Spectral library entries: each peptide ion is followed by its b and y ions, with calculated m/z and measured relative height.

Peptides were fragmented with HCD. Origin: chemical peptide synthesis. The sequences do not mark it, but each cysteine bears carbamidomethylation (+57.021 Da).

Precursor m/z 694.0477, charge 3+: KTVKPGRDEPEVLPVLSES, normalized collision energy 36
pk 106.050 70 (y1); pk 230.150 14 (b2); pk 235.092 66 (y2); pk 322.124 68 (y3); pk 329.218 44 (b3); pk 435.209 22 (y4);
pk 457.313 73 (b4); pk 506.283 16 (b9 2+); pk 619.330 185 (b11 2+); pk 631.330 32 (y6); pk 668.865 425 (b12 2+); pk 725.407 999 (b13 2+);
pk 773.933 255 (b14 2+); pk 823.467 486 (b15 2+); pk 880.009 64 (b16 2+); pk 882.516 13 (b8); pk 923.525 29 (b17 2+); pk 1011.558 15 (b9);
pk 1237.654 18 (b11); pk 1336.722 16 (b12); pk 1449.806 31 (b13)

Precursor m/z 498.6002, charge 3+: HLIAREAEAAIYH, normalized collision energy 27
pk 156.077 994 (y1); pk 251.150 521 (b2); pk 319.140 298 (y2); pk 460.751 101 (b8 2+); pk 496.270 242 (b9 2+); pk 531.788 999 (b10 2+);
pk 565.783 81 (y10 2+); pk 588.330 369 (b11 2+); pk 622.325 689 (y11 2+); pk 669.862 142 (b12 2+); pk 678.867 560 (y12 2+); pk 1062.569 211 (b10);
pk 1175.653 93 (b11)

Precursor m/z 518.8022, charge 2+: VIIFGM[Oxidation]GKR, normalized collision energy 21
pk 175.119 68 (y1); pk 213.160 606 (b2); pk 326.244 236 (b3); pk 356.184 65 (y6 2+); pk 360.235 35 (y3); pk 412.726 999 (y7 2+);
pk 469.268 192 (y8 2+); pk 473.312 54 (b4); pk 507.271 14 (y4); pk 564.292 248 (y5); pk 711.361 594 (y6); pk 824.445 796 (y7);
pk 862.486 29 (b8)

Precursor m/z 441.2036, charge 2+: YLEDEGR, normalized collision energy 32
pk 175.119 50 (y1); pk 232.140 150 (y2); pk 277.155 96 (b2); pk 359.672 4 (y6 2+); pk 361.183 366 (y3); pk 476.210 226 (y4);
pk 605.253 999 (y5); pk 718.337 392 (y6)

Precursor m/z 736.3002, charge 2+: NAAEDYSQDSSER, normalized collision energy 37
pk 175.119 495 (y1); pk 186.087 990 (b2); pk 257.124 409 (b3); pk 386.167 100 (b4); pk 391.194 100 (y3); pk 478.226 866 (y4);
pk 593.253 238 (y5); pk 721.311 315 (y6); pk 808.343 999 (y7); pk 971.406 950 (y8); pk 1086.433 768 (y9); pk 1215.476 677 (y10);
pk 1286.513 596 (y11)

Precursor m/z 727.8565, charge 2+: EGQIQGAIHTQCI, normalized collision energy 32
pk 132.102 21 (y1); pk 187.071 24 (b2); pk 292.133 333 (y2); pk 315.130 999 (b3); pk 420.191 38 (y3); pk 428.214 122 (b4);
pk 521.239 49 (y4); pk 556.273 36 (b5); pk 658.298 491 (y5); pk 771.382 119 (y6); pk 797.415 18 (b8); pk 842.419 84 (y7);
pk 899.440 669 (y8); pk 934.474 32 (b9); pk 1027.499 170 (y9); pk 1140.583 232 (y10); pk 1163.580 39 (b11)

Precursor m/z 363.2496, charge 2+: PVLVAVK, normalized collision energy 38
pk 147.113 999 (y1); pk 197.128 890 (b2); pk 246.181 607 (y2); pk 265.189 12 (y5 2+); pk 310.213 641 (b3); pk 317.218 647 (y3);
pk 409.281 208 (b4); pk 416.287 298 (y4); pk 480.318 60 (b5); pk 529.371 292 (y5); pk 628.439 158 (y6)

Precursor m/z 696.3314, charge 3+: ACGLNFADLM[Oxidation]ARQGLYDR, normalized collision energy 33
pk 175.119 912 (y1); pk 232.075 628 (b2); pk 289.096 955 (b3); pk 402.181 65 (b4); pk 489.759 143 (y8 2+); pk 563.277 67 (y9 2+);
pk 566.293 40 (y4); pk 619.819 739 (y10 2+); pk 623.315 80 (y5); pk 677.333 344 (y11 2+); pk 712.851 852 (y12 2+); pk 751.373 143 (y6);
pk 786.385 599 (y13 2+); pk 843.407 999 (y14 2+); pk 899.949 285 (y15 2+); pk 928.460 927 (y16 2+)

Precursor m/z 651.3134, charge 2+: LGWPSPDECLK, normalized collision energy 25
pk 147.113 13 (y1); pk 171.113 14 (b2); pk 357.192 255 (b3); pk 381.179 10 (y6 2+); pk 420.228 10 (y3); pk 424.695 9 (y7 2+);
pk 454.245 27 (b4); pk 473.221 434 (y8 2+); pk 541.277 15 (b5); pk 549.270 14 (y4); pk 566.261 278 (y9 2+); pk 594.771 4 (y10 2+);
pk 753.357 4 (b7); pk 761.350 138 (y6); pk 848.382 76 (y7); pk 945.435 999 (y8); pk 1155.514 9 (b10); pk 1188.535 23 (y10)

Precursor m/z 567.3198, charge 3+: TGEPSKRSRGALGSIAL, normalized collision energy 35
pk 132.102 649 (y1); pk 159.076 93 (b2); pk 203.139 386 (y2); pk 288.119 45 (b3); pk 500.270 28 (b9 2+); pk 620.841 22 (b12 2+);
pk 649.352 83 (b13 2+); pk 692.868 999 (b14 2+); pk 706.920 165 (y14 2+); pk 749.410 636 (b15 2+); pk 771.442 465 (y15 2+); pk 784.929 523 (b16 2+);
pk 799.952 35 (y16 2+)

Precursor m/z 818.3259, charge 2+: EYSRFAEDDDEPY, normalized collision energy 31
pk 182.081 51 (y1); pk 279.134 999 (y2); pk 293.113 6 (b2); pk 408.177 3 (y3); pk 536.246 25 (b4); pk 614.741 6 (b10 2+);
pk 683.315 15 (b5); pk 754.352 31 (b6); pk 883.394 42 (b7); pk 998.421 64 (b8); pk 1113.448 57 (b9); pk 1228.475 264 (b10);
pk 1343.539 7 (y11); pk 1357.518 377 (b11)